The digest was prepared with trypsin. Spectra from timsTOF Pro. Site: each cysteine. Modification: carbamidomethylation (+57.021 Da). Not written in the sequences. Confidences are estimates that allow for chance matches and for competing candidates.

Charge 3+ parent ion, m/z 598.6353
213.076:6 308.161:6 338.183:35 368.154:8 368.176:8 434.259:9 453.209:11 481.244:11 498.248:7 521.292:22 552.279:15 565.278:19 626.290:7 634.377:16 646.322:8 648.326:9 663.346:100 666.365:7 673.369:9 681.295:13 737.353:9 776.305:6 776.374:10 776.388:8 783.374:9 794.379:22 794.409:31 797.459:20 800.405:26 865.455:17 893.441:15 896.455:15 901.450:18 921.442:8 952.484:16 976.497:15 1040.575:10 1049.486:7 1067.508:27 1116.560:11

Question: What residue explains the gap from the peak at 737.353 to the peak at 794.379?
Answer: Delta = 57.026; match: glycine (G) (residue mass 57.021).

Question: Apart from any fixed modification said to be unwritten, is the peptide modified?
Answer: No, there is none to report.

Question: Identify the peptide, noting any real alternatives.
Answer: HETIAQGGVTHPIDYR
Certainty: confident, 99%
Lower-ranked matches: none close

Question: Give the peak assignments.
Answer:
- 338.183: y2 +YR
- 453.209: y3 +D
- 663.346: y5 +PI
- 800.405: y6 +H
- 901.450: y7 +T
- 368.154: b3 +HET
- 481.244: b4 +I
- 552.279: b5 +A
- 737.353: b7 +QG
- 794.379: b8 +G
- 893.441: b9 +V
- 646.322: y5-NH3
- 783.374: y6-NH3
- 648.326: y12-H2O 2+
- 776.374: b8-H2O
- 976.497: b10-H2O
- 865.455: a9

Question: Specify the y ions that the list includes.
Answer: y2, y3, y5, y6 and y7.

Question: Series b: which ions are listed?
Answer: b3, b4, b5, b7, b8 and b9.

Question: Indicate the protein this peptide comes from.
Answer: Vesicle amine transport 1 (LOC116061388, A0A8C9WST6, Sander lucioperca), residues 222 to 237.

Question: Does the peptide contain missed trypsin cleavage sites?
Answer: There are none.